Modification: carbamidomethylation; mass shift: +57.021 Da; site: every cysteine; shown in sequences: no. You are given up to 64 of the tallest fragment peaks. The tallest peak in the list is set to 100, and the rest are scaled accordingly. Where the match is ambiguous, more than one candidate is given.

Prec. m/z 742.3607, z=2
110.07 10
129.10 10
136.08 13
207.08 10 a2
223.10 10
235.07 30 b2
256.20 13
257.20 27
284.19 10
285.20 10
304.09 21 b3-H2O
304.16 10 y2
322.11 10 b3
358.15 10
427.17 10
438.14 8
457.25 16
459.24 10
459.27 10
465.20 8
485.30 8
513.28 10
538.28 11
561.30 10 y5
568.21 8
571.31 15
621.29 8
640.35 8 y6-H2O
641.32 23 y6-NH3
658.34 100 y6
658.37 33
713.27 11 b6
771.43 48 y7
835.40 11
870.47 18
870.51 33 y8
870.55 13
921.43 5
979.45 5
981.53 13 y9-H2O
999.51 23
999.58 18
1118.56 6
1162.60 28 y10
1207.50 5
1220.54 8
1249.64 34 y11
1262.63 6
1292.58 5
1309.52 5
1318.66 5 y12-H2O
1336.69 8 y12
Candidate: M[Oxidation]SSYEVLPGTVER
Match confidence: near certain
Lower-ranked matches: none in contention
Chemical formula: C63H102N16O23S
Precursor error: +3.0 ppm
Intensity explained: 50%
Protein: Tripartite motif-containing 80 (Trim80, Q3V061)
Neutral mass: 1482.707 Da
Residues the ladder does not order: Y4-E5, G9-V11, E12-R13

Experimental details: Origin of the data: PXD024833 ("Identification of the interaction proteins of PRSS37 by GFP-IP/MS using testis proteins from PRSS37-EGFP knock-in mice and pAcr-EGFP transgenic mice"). The sample comes from Mus musculus. Cleaved with trypsin. Instrument for these spectra: TripleTOF 5600.